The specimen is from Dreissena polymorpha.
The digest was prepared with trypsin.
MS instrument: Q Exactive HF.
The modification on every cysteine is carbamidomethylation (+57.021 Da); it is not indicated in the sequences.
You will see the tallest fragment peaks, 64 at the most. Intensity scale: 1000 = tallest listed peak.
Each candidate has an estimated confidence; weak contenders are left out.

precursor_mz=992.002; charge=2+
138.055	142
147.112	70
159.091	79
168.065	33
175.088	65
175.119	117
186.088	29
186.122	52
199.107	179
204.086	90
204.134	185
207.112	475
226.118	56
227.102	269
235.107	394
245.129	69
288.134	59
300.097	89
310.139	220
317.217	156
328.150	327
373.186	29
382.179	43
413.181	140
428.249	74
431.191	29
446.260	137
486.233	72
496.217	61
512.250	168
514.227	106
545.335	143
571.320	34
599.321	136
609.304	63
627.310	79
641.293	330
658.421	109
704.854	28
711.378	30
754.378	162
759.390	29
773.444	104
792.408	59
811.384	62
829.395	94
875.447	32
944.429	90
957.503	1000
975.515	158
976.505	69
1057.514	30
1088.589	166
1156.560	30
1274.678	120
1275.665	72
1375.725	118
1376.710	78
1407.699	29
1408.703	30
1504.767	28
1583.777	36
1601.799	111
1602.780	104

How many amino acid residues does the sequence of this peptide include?
It has 16 residues.

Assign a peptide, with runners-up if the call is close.
1. SFFPETWLW[Oxidation]DIVELGK, probable

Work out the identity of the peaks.
147.112 is y1, 159.091 is immonium W, 186.122 is y2-H2O, 199.107 is int PE-CO, 204.134 is y2, 207.112 is a2, 227.102 is int PE, 235.107 is b2, 245.129 is int FP, 288.134 is int TW, 310.139 is int PET-H2O, 317.217 is y3, 328.150 is int PET, 382.179 is b3, 428.249 is y4-H2O, 431.191 is int LW[Oxidation]D, 446.260 is y4, 514.227 is int PETW, 545.335 is y5, 627.310 is int PETWL, 658.421 is y6, 773.444 is y7, 792.408 is y13-H2O²⁺, 957.503 is y8-H2O, 975.515 is y8, 1088.589 is y9, 1274.678 is y10, 1375.725 is y11, 1504.767 is y12, 1601.799 is y13

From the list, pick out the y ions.
y1, y2, y3, y4, y5, y6, y7, y8, y9, y10, y11, y12 and y13.

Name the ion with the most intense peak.
Assignment for m/z 957.503: y8-H2O, i.e. the last 8 residues (WDIVELGK), charge 1+ after loss of water.